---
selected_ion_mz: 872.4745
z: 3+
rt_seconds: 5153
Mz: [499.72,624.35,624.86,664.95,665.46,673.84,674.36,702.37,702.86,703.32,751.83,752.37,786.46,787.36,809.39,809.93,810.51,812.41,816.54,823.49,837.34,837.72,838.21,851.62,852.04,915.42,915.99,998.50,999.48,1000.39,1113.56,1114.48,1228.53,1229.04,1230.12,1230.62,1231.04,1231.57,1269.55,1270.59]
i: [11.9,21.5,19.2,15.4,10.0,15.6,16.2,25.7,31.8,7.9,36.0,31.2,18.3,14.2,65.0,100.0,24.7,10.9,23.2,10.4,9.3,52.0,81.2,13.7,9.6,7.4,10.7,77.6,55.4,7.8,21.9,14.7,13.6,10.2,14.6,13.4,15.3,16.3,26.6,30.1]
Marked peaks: {"786.46": "y8", "998.50": "y10 +PD", "499.72": "y10++", "1113.56": "y11 +D", "1269.55": "y13 +GV", "624.35": "b8++", "673.84": "b9++ +V", "702.86": "b10++ +G", "751.83": "b11++ +V", "809.93": "b12++ +D", "915.99": "b14++ +PD", "1230.62": "b8-NH3", "999.48": "y10 isotope", "1114.48": "y11 isotope"}
Assignment: [TMTpro]-RPAWFLATVGVDPDAQGQGLGR
ID confidence: fairly high, 90%
Could also be: n/a
Formula: C111[13C]7H184N32[15N]2O33
Calculated monoisotopic mass: 2614.3941 Da
Precursor error: +2.9 ppm
Intensity explained: 45%
Cleavages seen: 6 of 21
Measured neutral mass: 2614.402 Da
Order not fixed by the main ion series: R1-T8, P13-D14, A15-R22

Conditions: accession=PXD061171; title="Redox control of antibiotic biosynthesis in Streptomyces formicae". Organism: Streptomyces formicae. The sample: material: whole-cell biomass; medium: SFM agar; time: 5 days growth. Proteins were cut into peptides with trypsin. Measured on Orbitrap Eclipse (CID). Fragments were measured at unit resolution, so match them within 0.5 m/z.